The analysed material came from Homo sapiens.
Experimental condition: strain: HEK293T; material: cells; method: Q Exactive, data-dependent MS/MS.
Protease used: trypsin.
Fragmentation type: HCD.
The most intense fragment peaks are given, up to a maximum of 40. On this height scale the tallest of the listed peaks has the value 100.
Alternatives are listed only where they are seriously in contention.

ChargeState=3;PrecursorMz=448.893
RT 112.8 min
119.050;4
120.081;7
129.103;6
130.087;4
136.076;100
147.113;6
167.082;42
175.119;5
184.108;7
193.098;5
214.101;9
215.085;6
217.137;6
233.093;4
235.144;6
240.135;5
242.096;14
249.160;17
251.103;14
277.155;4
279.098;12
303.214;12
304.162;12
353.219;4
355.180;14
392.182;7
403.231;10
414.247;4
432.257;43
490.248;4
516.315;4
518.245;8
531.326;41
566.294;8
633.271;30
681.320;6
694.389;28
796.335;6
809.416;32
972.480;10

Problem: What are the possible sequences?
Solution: {"QMLYDYVERK": "99%"}

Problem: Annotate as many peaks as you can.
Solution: 129.103 = y1-18, 130.087 = y1-17, 136.076 = Imm-Y, 147.113 = y1, 242.096 = b2-18, 249.160 = internal LY-28, 251.103 = internal YD-28, 277.155 = internal LY, 279.098 = internal YD, 303.214 = y2, 355.180 = b3-18, 392.182 = internal LYD, 414.247 = y3-18, 432.257 = y3, 518.245 = b4-18, 531.326 = y4, 633.271 = b5-18, 694.389 = y5, 796.335 = b6-18, 809.416 = y6, 972.480 = y7

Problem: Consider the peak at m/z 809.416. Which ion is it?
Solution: The signal at m/z 809.416 is annotated y6: the last 6 residues (DYVERK), charge 1+.

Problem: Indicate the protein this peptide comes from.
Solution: DNA polymerase delta subunit 3 (POLD3, Q15054), residues 39 to 48.

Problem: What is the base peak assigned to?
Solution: Identity of m/z 136.076: Imm-Y - the immonium ion of tyrosine.

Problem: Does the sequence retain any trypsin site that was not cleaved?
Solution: 1 altogether: after R9.